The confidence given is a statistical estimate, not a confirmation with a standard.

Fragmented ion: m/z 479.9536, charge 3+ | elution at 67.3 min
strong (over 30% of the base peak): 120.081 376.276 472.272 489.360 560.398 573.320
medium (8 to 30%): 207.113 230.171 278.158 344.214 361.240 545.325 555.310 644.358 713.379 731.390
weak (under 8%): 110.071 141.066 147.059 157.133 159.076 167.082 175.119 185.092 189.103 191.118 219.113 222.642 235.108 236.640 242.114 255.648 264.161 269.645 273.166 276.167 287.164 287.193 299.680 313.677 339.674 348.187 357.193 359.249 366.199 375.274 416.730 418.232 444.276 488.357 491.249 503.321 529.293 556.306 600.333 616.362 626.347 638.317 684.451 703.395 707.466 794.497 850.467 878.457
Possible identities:
  [+229.1629]-GGQTASFALK[+229.1629] (prob. 99%)
Modifications: a TMT 6/10/11-plex tag on the N-terminus and a TMT 6/10/11-plex tag on K10 | Mass error: -0.2 ppm | Backbone bonds with an ion: 9 of 9 | Protein's organism: Homo sapiens | Precursor neutral mass: 1436.839 Da | Residues whose order the peaks leave open: none
Assigned peaks:
120.081 → immonium F
376.276 → y1
489.360 → y2
472.272 → b3
560.398 → y3
573.320 → b4
713.379 → b6-H2O
230.171 → cleaved tag
731.390 → b6
644.358 → b5
555.310 → b4-H2O
207.113 → int. SF-CO
344.214 → b2
545.325 → a4
444.276 → a3
794.497 → y5
703.395 → a6
235.108 → int. SF
616.362 → a5
707.466 → y4
191.118 → int. FA-CO
287.193 → b1
878.457 → b7
219.113 → int. FA
626.347 → b5-H2O
141.066 → int. AS-H2O
850.467 → a7
359.249 → y1-NH3
159.076 → int. AS

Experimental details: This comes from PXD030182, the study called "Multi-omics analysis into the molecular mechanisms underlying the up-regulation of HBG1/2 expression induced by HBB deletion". Origin (species): Homo sapiens. Recorded for this sample: strain: HUDEP2; material: cells; mixed conditions: wild type and HBB knockout. Peptides were produced with trypsin as the protease. For these measurements the instrument was LTQ Orbitrap and fragmentation was done by HCD.